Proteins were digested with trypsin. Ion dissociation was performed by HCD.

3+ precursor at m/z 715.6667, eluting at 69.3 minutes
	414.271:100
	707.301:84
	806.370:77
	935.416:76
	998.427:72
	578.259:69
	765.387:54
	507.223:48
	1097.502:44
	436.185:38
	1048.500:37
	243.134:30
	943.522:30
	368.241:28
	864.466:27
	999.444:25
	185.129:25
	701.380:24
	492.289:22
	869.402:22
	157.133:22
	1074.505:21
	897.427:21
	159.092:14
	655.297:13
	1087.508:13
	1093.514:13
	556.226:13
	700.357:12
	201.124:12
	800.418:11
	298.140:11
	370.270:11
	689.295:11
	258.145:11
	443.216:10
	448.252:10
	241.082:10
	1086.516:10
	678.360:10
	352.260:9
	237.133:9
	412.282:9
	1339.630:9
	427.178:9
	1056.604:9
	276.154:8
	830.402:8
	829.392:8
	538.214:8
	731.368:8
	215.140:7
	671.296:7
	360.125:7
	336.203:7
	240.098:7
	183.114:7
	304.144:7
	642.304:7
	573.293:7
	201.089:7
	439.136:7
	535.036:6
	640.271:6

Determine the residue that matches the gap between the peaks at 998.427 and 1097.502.
The match is valine (V): gap 99.075, residue mass 99.068.

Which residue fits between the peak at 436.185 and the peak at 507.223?
The two peaks differ by 71.038; this matches alanine (A), residue mass 71.037.

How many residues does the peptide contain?
It has 19 residues.

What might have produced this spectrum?
ALEEPAEEEVLEVEAAC[Carbamidomethyl]EK
Estimated probability: 99%

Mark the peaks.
[(157.133, "a2"), (185.129, "b2"), (201.089, "int. AE"), (215.140, "int. LE-CO"), (243.134, "int. LE"), (258.145, "y2-H2O"), (276.154, "y2"), (298.140, "int. EPA"), (436.185, "y3"), (443.216, "b4"), (507.223, "y4"), (556.226, "int. PAEEE"), (578.259, "y5"), (655.297, "int. PAEEEV"), (689.295, "y6-H2O"), (707.301, "y6"), (806.370, "y7"), (935.416, "y8"), (998.427, "b9"), (1048.500, "y9"), (1097.502, "b10"), (1339.630, "b12")]

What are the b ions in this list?
b2, b4, b9, b10 and b12.

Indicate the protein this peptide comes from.
Zinc finger protein 710 (ZNF710, Q8N1W2), residues 75 to 93.